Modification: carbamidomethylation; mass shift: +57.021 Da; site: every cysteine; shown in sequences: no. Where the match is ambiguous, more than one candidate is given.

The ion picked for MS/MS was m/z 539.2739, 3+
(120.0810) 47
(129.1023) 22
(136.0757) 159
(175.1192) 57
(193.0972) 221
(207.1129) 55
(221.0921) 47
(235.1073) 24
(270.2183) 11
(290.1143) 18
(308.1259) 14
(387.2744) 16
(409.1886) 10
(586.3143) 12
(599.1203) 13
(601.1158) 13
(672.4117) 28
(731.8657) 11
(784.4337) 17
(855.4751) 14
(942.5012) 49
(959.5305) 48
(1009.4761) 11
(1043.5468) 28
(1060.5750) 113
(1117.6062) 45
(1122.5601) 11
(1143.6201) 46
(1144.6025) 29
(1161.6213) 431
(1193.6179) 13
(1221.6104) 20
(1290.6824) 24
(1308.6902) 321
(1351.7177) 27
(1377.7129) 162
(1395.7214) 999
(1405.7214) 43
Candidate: GYSFTTSAEREIVR
Match probability: 0.99
Modifications: none; Calculated monoisotopic mass: 1614.8002 Da; Matched intensity: 92%; Backbone bonds with an ion: 8 of 13
Peak labels: 175.1192 -> y(1); 387.2744 -> y(3); 672.4117 -> y(5); 959.5305 -> y(8); 1060.5750 -> y(9); 1161.6213 -> y(10); 1308.6902 -> y(11); 1395.7214 -> y(12); 221.0921 -> b(2); 308.1259 -> b(3); 784.4337 -> y(6)-NH3; 855.4751 -> y(7)-NH3; 942.5012 -> y(8)-NH3; 1043.5468 -> y(9)-NH3; 1143.6201 -> y(10)-H2O; 1144.6025 -> y(10)-NH3; 1290.6824 -> y(11)-H2O; 1377.7129 -> y(12)-H2O; 290.1143 -> b(3)-H2O; 193.0972 -> a(2); 207.1129 -> SF-CO internal; 235.1073 -> SF internal; 120.0810 -> immonium F; 136.0757 -> immonium Y

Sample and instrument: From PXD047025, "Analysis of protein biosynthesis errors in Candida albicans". The biological source of the sample is Candida albicans. Recorded for this sample: strain: T0; genotype: wild type; material: cells; medium: YPD; time: exponential phase (OD 1.0-1.5). Proteins were digested with trypsin. The mass spectrometer used for acquisition was Q Exactive.